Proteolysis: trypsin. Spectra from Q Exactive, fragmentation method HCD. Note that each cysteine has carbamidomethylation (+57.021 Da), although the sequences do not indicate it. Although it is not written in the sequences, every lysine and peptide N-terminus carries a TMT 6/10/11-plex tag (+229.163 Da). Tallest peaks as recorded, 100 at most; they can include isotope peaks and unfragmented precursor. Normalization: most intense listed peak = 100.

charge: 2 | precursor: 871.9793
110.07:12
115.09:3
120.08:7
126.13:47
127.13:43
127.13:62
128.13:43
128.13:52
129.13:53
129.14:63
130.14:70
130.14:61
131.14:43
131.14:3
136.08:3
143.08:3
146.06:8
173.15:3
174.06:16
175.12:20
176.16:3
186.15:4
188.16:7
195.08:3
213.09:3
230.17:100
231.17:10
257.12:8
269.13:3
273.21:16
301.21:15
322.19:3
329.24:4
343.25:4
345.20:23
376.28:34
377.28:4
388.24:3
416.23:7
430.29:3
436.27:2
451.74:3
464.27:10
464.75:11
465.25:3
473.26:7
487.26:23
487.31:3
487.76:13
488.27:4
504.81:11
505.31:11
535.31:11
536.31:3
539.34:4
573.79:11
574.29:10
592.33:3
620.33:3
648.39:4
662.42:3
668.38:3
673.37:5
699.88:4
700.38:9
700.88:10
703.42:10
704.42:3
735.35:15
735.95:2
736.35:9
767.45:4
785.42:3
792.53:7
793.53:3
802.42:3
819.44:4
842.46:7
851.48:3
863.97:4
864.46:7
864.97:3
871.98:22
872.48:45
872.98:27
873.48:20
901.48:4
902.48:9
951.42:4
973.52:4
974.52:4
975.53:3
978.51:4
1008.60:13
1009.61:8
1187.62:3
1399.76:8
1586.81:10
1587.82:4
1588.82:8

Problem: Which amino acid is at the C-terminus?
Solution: Arginine, symbol R.

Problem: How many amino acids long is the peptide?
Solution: Its length is 11 residues.

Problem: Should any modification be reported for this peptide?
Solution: Modifications to report: none.

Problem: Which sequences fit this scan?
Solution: DAGFDSEIFKR [99%]

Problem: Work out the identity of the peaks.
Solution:
120.08 Imm-F
126.13 reporter
127.13 reporter
127.13 reporter
128.13 reporter
128.13 reporter
129.13 reporter
129.14 reporter
130.14 reporter
130.14 reporter
131.14 reporter
131.14 reporter
175.12 y1
230.17 cleaved tag
231.17 cleaved tag M+1
345.20 b1
388.24 a2
416.23 b2
473.26 b3
504.81 y6++
592.33 a4
620.33 b4
662.42 y3-NH3
699.88 y10++
735.35 b5
736.35 b5 M+1
792.53 y4
793.53 y4 M+1
871.98 parent++
872.48 parent++ M+1
872.98 parent++ M+2
873.48 parent++ M+3
951.42 b7
1008.60 y6
1009.61 y6 M+1

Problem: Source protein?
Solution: Myomesin-3 (Myom3, A2ABU4), residues 254 to 264.

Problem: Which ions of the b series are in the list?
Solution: b1, b2, b3, b4, b5 and b7.

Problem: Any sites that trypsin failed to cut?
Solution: 1, C-terminal to K10.